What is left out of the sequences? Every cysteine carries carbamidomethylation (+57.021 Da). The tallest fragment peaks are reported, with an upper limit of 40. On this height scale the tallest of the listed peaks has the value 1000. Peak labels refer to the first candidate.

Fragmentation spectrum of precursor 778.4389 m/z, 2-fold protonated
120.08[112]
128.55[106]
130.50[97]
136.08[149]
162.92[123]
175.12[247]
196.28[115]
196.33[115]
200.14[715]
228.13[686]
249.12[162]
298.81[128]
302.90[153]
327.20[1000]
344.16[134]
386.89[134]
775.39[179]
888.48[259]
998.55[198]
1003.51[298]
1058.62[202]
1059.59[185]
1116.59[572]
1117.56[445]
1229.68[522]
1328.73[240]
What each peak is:
775.39 y7
888.48 y8
1003.51 y9
1116.59 y10
1229.68 y11
1328.73 y12
228.13 b2
327.20 b3
200.14 a2
Candidate peptides:
1. NLVILDLSNNAIEK (confidence 90%)
Calculated monoisotopic mass: 1554.8617 Da
Explained intensity: 61%
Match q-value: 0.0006
From protein: Leucine-rich repeat protein 1 (LOC113503365, A0A7E5WK32)
Measured neutral mass: 1554.863 Da
Residues the ladder does not order: N1-L2, S8-K14

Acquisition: Organisms in this study: Spodoptera frugiperda and Trichoplusia ni. Conditions of this sample: strain: High Five; material: cells; extract: tryptic peptides, high pH reversed-phase prefractionated; method: MaxQuant Andromeda peak list, HCD FTMS. Enzymatic digestion was performed using trypsin. Peaks come from MaxQuant's processed lists, in which most multiply charged fragments are given as 1+.